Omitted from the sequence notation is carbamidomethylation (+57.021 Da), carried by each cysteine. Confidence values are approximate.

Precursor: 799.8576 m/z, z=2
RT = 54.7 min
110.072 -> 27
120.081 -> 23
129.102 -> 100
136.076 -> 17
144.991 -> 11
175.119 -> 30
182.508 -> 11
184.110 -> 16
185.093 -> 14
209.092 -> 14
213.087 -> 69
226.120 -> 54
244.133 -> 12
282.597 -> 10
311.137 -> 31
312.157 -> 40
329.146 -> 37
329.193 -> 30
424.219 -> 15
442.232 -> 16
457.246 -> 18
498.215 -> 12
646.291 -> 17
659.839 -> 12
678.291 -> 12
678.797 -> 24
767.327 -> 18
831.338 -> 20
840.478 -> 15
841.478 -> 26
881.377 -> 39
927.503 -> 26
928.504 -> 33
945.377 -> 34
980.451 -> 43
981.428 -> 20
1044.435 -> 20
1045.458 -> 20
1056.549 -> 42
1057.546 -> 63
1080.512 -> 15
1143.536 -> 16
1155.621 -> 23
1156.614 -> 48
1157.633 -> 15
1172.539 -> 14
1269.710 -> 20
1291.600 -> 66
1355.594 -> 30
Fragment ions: y1 +R 175.119, y3 +CY 498.215, y5 +WM(+15.99) 831.338, y6 +N 945.377, y7 +V 1044.435, y10 +PDV 1355.594, y10 2+ 678.291, b2 +DK 244.133, y5-CH4SO 767.327, y6-CH4SO 881.377, y7-CH4SO 980.451, y10-CH4SO 1291.600, b2-H2O 226.120, imm Y 136.076
Ranked matches: {"DKPDVVNWM(+15.99)CYR": "90%", "DKPDVVNW(+15.99)MCYR": "10%"}
Elemental formula: C69H103N19O21S2 | Mass error: -0.7 ppm | Matched intensity: 30% | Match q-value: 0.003 | Species: Homo sapiens | Stretches of unproven order: D1-K2, P3-V5, W8-M9, C10-Y11

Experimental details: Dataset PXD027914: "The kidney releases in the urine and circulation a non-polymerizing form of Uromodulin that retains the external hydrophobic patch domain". Species: Homo sapiens. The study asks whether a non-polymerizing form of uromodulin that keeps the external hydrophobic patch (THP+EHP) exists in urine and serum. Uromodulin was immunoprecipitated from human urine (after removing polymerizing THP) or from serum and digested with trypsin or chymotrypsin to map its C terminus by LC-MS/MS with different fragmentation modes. Experimental condition: material: urine; method: Orbitrap Exploris 480, FAIMS 3 compensation voltages, 180 min gradient. Digest: trypsin. The technique used to fragment the peptides was HCD.